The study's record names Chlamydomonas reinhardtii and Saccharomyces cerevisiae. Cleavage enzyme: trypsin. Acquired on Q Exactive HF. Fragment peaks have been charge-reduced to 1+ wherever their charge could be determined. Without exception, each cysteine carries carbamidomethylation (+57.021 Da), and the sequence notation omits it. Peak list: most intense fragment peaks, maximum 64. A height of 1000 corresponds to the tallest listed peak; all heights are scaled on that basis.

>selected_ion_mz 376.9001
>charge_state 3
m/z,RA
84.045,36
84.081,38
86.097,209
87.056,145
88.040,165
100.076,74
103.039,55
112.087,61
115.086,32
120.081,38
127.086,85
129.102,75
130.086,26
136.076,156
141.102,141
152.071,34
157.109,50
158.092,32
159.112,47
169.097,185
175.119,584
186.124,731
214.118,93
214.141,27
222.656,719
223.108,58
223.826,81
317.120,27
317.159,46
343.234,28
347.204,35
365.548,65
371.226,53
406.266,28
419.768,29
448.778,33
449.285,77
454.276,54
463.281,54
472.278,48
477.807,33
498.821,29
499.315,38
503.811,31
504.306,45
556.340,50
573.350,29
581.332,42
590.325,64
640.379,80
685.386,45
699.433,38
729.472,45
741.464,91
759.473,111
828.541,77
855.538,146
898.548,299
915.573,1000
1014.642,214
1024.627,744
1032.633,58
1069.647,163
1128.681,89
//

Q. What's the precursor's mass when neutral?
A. The calculation (m/z − 1.00728) × 3 returns 1127.678 Da.

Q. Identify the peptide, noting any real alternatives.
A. NVSVK[Dimethyl]EIRR (confidence 90%)

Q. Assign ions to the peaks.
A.
* 915.573 = y7
* 186.124 = a2
* 222.656 = y3^2+
* 175.119 = y1
* 898.548 = y7-NH3
* 1014.642 = y8
* 86.097 = immonium L/I
* 87.056 = a1
* 214.118 = b2
* 1128.681 = parent
* 449.285 = y7-H2O^2+
* 828.541 = y6
* 112.087 = immonium R-NH3
* 371.226 = parent-NH3^3+
* 556.340 = b5
* 157.109 = y1-H2O
* 472.278 = int SVK[Dimethyl]E
* 685.386 = b6
* 729.472 = y5
* 499.315 = y8-NH3^2+
* 84.045 = immonium E-H2O
* 158.092 = y1-NH3
* 573.350 = y4
* 498.821 = y8-H2O^2+
* 343.234 = int SVK[Dimethyl]
* 214.141 = y3-NH3^2+

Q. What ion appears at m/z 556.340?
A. m/z 556.340 is due to b5, that is, the first 5 residues (NVSVK), charge 1+.

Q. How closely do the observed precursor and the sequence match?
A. The m/z should be 376.8998 in theory, so the error is +0.9 ppm.